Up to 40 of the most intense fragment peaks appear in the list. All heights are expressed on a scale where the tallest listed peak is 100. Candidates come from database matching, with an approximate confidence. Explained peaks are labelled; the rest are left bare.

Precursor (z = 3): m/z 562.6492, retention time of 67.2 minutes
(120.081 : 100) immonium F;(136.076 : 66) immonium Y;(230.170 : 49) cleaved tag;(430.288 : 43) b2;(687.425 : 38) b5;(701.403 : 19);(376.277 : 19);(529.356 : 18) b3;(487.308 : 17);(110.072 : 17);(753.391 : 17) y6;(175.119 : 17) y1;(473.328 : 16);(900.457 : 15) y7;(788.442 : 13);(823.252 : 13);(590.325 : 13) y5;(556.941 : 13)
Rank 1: [TMT6plex]-SLVTGVFYQTVSR
Chance of being right: 99%
Alternatives: -
Modified residues: a TMT 6/10/11-plex tag on the N-terminus
Formula: C74[13C]4H125N18[15N]O22
Cleavages seen: 7 of 12
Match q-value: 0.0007
Protein: Collagen alpha-1(VI) chain (col6a1, A0AB32U3A8)
Protein positions: 1025-1037
Protein's organism: Danio rerio
Measured neutral mass: 1684.926 Da
Residues whose order the peaks leave open: S1-L2, T4-G5, Q9-S12

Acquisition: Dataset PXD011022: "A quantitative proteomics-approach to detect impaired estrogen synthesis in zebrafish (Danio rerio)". Taxon: Danio rerio. Sample details: material: liver; time: 21 days exposure. Enzyme used for proteolysis: trypsin. The measurements were made on Q Exactive.